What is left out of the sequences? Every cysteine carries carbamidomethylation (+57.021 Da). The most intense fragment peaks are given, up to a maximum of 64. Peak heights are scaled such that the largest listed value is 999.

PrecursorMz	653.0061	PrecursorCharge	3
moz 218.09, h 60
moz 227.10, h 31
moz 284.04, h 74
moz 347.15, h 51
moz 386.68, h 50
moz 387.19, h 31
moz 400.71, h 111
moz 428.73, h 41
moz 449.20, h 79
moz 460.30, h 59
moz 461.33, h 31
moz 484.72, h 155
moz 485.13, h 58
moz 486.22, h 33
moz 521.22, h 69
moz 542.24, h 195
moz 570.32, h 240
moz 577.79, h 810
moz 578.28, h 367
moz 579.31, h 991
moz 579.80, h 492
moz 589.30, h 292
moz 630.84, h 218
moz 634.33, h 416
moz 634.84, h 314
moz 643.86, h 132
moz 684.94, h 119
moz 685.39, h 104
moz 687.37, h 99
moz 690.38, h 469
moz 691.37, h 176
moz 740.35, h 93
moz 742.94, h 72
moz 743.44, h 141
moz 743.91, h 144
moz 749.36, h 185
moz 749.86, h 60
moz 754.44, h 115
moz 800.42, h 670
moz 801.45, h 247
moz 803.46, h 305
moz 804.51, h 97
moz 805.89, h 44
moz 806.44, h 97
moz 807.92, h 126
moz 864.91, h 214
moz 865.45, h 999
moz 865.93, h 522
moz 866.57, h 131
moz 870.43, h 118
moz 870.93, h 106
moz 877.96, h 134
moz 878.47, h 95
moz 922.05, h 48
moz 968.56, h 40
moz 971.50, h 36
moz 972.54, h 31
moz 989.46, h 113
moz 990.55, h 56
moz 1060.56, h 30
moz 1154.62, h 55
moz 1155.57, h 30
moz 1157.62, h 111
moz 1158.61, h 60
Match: AMAARGEIPADALTEIEAK [near certain]
Chemical formula: C83H141N23O29S
Precursor error: -1.1 ppm
Backbone bonds with an ion: 12 of 18
Protein's organism: Acidithiobacillus caldus
Residues the ladder does not order: A1-M2, A3-E7, A18-K19
Marked peaks:
| m/z | ion |
|---|---|
| 218.09 | y2 |
| 347.15 | y3 |
| 460.30 | y4 |
| 589.30 | y5 |
| 690.38 | y6 |
| 803.46 | y7 |
| 989.46 | y9 |
| 1060.56 | y10 |
| 1157.62 | y11 |
| 579.31 | y11²⁺ |
| 877.96 | y17²⁺ |
| 687.37 | b7 |
| 800.42 | b8 |
| 400.71 | b8²⁺ |
| 449.20 | b9²⁺ |
| 968.56 | b10 |
| 484.72 | b10²⁺ |
| 542.24 | b11²⁺ |
| 1154.62 | b12 |
| 577.79 | b12²⁺ |
| 634.33 | b13²⁺ |
| 684.94 | b14²⁺ |
| 749.36 | b15²⁺ |
| 805.89 | b16²⁺ |
| 870.43 | b17²⁺ |
| 971.50 | y9-H2O |
| 570.32 | y11-H2O²⁺ |
| 740.35 | b15-H2O²⁺ |
| 691.37 | y6 13C |
| 801.45 | b8 13C |
| 804.51 | y7 13C |
| 990.55 | y9 13C |
| 1155.57 | b12 13C |
| 1158.61 | y11 13C |

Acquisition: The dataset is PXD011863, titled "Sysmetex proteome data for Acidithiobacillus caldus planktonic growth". Origin (species): Acidithiobacillus caldus. Recorded for this sample: material: planktonic cells. Digestion was done with trypsin. The mass spectrometer used for acquisition was LTQ Orbitrap Elite. MS2 resolution: low (0.5 m/z tolerance).